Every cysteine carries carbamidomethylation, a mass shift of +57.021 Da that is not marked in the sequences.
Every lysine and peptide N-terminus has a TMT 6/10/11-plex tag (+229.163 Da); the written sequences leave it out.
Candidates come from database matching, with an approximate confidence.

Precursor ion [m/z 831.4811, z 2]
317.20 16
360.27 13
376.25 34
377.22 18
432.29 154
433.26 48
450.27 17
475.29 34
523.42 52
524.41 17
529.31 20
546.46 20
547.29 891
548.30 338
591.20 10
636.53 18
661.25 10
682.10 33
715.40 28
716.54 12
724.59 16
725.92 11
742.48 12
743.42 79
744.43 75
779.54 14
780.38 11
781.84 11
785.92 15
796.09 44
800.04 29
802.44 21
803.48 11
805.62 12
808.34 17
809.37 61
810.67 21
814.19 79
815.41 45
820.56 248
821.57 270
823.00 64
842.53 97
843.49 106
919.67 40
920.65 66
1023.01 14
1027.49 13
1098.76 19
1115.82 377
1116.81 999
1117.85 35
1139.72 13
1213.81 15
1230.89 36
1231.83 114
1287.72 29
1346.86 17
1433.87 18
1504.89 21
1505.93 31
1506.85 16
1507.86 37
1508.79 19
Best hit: SDDPVVPSLFK 0.99
Mods: only the fixed ones; Calculated mass: 1660.9442 Da; Precursor mass error: +2.1 ppm; Explained intensity: 49%; Cleavages seen: 7 of 10; From protein: Probable ATP-dependent RNA helicase DDX60-like (DDX60L, Q5H9U9); Location: 467-477; Species: Homo sapiens
Identified fragments: 376.25 [y(1)+], 432.29 [b(2)+], 433.26 [b(2)+ 13C], 523.42 [y(2)+], 524.41 [y(2)+ 13C], 529.31 [b(3)-H2O+], 547.29 [b(3)+], 548.30 [b(3)+ 13C], 636.53 [y(3)+], 715.40 [a(5)+], 743.42 [b(5)+], 802.44 [y(5)-H2O+], 820.56 [y(5)+], 842.53 [b(6)+], 919.67 [y(6)+], 1115.82 [y(8)+], 1139.72 [b(9)+], 1230.89 [y(9)+]

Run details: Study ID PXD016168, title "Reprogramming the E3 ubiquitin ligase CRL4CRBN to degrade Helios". The biological source of the sample is Homo sapiens. Sample details: run type: fraction series; strain: Jurkat; material: cells; health: T-cell acute lymphoblastic leukemia cell line; time: 4 hours; tmt channels: vehicle (DMSO) x3, ALV1 1 µM, ALV2 1 µM; fraction: 13. Peptides were generated by digestion with trypsin. The instrument was Orbitrap Fusion Lumos, and the fragmentation method was CID. Low-resolution MS/MS; allow 0.5 m/z on fragment masses.